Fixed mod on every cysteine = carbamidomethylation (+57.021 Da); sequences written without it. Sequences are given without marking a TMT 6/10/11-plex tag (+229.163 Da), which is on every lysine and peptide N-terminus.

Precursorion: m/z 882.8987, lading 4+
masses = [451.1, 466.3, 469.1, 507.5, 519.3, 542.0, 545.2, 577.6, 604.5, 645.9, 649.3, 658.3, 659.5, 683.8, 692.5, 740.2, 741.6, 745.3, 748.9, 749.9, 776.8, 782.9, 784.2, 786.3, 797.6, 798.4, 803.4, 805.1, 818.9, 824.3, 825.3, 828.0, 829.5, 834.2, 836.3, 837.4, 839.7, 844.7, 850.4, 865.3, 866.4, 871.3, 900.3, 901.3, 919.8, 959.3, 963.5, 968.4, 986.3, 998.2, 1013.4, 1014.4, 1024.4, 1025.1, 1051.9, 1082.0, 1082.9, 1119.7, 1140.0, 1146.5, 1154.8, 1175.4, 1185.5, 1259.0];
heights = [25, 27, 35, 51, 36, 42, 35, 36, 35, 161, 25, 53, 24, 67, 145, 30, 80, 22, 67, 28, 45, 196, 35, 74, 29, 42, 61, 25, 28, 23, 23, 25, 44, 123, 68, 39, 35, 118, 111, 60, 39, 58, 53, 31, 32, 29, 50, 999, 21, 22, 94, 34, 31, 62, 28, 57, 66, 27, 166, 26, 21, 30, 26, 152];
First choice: DEALQNIS[+79.9663]ADDLPDSASQAAHPQDSAFSYR
Posterior probability: 90%
Runners-up: none
Mods: phosphorylation on S8; Formula: C143[13C]4H224N40[15N]O58P; Bonds covered: 9 of 29; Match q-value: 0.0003; Organism: Homo sapiens; Precursor neutral mass: 3527.566 Da; Order not shown by the fragments: D1-A3, S8-A9, P13-A16, S17-R30
Ions assigned:
mz,ion
545.2,b3
645.9,y18³⁺
658.3,b4
659.5,b4 M+1
692.5,b11-H3PO4²⁺
782.9,y14²⁺
786.3,b5
844.7,y24-H3PO4³⁺
900.3,b6
901.3,b6 M+1
968.4,y18²⁺
1013.4,b7
1014.4,b7 M+1
1024.4,y19²⁺
1140.0,y21²⁺

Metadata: The biological source of the sample is Homo sapiens. Experimental condition: strain: HEK293T; material: cells; extract: phosphopeptide enrichment (Fe-NTA); fraction: 5. The proteins were cleaved with trypsin. The spectra come from Orbitrap Fusion Lumos, and fragmentation was by CID. Fragment masses are of low resolution, good to about 0.5 m/z.